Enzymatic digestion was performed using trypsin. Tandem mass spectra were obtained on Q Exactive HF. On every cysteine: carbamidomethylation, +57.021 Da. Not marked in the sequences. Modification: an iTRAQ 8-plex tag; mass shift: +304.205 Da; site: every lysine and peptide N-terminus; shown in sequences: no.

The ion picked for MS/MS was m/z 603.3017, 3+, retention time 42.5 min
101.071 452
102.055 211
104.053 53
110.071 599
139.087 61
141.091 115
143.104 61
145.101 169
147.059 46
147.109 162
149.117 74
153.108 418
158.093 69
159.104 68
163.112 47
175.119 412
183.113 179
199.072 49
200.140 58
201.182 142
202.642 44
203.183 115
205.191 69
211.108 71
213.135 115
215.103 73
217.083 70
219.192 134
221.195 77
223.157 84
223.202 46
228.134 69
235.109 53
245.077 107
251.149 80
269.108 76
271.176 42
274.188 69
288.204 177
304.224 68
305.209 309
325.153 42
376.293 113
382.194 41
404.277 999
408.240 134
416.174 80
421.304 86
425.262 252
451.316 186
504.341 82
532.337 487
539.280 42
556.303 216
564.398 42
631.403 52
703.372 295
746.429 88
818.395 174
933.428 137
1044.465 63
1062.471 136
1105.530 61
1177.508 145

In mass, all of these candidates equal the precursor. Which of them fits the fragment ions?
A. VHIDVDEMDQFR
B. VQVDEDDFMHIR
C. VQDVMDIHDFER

B
Matching b and y ions: 3 for A, 15 for B and 5 for C.

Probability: 0.99
Peak assignments: 101.071: immonium Q, 102.055: immonium E, 104.053: immonium M, 110.071: immonium H, 158.093: y1-NH3, 175.119: y1, 200.140: internal QV-CO, 213.135: y3 2+, 215.103: internal VD, 217.083: internal DE-CO, 223.157: internal HI-CO, 228.134: internal QV, 245.077: internal DE, 251.149: internal HI, 269.108: internal MH, 271.176: y2-NH3, 288.204: y2, 376.293: a1, 382.194: internal MHI, 404.277: b1, 408.240: y3-NH3, 416.174: internal FMH, 425.262: y3, 504.341: a2, 532.337: b2, 539.280: y4-NH3, 556.303: y4, 631.403: b3, 703.372: y5, 746.429: b4, 818.395: y6, 933.428: y7, 1044.465: y8-H2O, 1062.471: y8, 1105.530: b7, 1177.508: y9